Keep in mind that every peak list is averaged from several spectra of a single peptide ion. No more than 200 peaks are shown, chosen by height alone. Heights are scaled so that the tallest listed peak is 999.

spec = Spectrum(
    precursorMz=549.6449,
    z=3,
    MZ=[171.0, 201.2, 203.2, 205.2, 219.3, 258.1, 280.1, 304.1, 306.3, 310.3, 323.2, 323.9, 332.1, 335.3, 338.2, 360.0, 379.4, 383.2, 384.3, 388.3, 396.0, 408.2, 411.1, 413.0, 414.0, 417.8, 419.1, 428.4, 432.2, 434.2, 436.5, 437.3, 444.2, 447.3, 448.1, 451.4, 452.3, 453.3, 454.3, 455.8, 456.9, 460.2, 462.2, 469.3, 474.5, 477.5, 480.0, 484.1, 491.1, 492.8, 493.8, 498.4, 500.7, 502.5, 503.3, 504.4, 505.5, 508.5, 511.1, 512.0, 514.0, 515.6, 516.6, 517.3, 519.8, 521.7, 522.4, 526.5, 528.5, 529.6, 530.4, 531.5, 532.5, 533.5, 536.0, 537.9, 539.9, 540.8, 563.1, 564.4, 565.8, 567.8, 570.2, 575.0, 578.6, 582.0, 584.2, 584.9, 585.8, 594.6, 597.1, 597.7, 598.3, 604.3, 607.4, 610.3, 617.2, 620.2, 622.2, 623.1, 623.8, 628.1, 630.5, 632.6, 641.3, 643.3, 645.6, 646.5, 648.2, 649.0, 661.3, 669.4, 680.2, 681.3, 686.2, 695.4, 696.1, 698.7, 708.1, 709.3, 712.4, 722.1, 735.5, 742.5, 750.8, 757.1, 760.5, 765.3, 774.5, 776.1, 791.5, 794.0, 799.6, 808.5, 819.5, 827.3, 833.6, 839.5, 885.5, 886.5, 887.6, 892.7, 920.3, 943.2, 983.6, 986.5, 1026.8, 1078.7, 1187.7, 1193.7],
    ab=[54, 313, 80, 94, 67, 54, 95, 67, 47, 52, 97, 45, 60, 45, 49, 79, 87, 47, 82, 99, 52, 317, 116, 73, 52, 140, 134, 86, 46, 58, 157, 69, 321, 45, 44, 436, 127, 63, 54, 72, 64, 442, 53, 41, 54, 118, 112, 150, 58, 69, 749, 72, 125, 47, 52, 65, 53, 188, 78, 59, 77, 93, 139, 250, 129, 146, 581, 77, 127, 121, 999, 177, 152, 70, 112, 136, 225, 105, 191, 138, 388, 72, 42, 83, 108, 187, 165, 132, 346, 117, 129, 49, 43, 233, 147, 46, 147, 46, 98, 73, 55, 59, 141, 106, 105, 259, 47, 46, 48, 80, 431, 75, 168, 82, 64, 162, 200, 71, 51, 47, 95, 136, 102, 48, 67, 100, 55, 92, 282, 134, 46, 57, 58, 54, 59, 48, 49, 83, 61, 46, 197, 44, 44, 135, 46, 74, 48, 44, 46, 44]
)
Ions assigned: y4 (460.2); y5 +G (517.3); y6 +S (604.3); y7 +G (661.3); b5 (774.5); b6 +L (887.6); b7^2+ +V (493.8); b8^2+ +G (522.4); b9^2+ +S (565.8); b10 +G (1187.7); b10^2+ (594.6); y7-H2O or b11^2+ (643.3)
Plausible peptides:
1. [iTRAQ8plex]-VELAGLVGSGPMGR, high
Molecular formula: C64[13C]7H123N20[15N]O21S | Calculated monoisotopic mass: 1645.9128 Da | Share of listed intensity explained: 22% | Protein's organism: Arabidopsis thaliana | Residues whose order the peaks leave open: V1-G5, P11-R14

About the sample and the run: Source organism: Arabidopsis thaliana. Fragmentation technique: CID. Fragment masses are of low resolution, good to about 0.5 m/z.